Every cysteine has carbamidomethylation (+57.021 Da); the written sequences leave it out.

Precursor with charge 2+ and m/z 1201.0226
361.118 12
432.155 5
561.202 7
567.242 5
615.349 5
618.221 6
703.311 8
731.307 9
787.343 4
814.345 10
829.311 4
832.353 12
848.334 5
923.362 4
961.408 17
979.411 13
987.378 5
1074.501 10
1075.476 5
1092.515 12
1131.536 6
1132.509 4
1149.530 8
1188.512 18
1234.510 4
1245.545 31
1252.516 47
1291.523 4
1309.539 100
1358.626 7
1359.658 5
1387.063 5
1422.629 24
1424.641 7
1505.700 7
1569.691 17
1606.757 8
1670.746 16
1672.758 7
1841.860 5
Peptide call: ACEAEGLTFIGPPASAM(+15.99)DSM(+15.99)GEK, probability 0.98
PTMs: oxidation on M17 and oxidation on M20 | Calculated monoisotopic mass: 2400.0283 Da | Precursor mass error: +1.0 ppm | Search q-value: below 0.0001 | Source protein: Propionyl-CoA carboxylase, alpha subunit (pccA, Q1DDA2) | Position in protein: 96-118 | Organism: Myxococcus xanthus
Annotated peaks:
m/z 567.242: y(5)+
m/z 829.311: y(7)+
m/z 987.378: y(9)+
m/z 1252.516: y(12)+
m/z 1309.539: y(13)+
m/z 1422.629: y(14)+
m/z 1569.691: y(15)+
m/z 1670.746: y(16)+
m/z 361.118: b(3)+
m/z 432.155: b(4)+
m/z 561.202: b(5)+
m/z 618.221: b(6)+
m/z 731.307: b(7)+
m/z 832.353: b(8)+
m/z 979.411: b(9)+
m/z 1092.515: b(10)+
m/z 1149.530: b(11)+
m/z 1234.510: y(12)-H2O+
m/z 1245.545: y(13)-CH4SO+
m/z 1291.523: y(13)-H2O+
m/z 1358.626: y(14)-CH4SO+
m/z 703.311: y(14)-NH3++
m/z 1505.700: y(15)-CH4SO+
m/z 814.345: b(8)-H2O+
m/z 961.408: b(9)-H2O+
m/z 1074.501: b(10)-H2O+

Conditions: Organism of origin: Myxococcus xanthus DK 1622. Conditions of this sample: strain: DK1622 background; material: cells. Digestion enzyme: trypsin. Acquisition details: instrument Orbitrap Exploris 480, fragmentation HCD.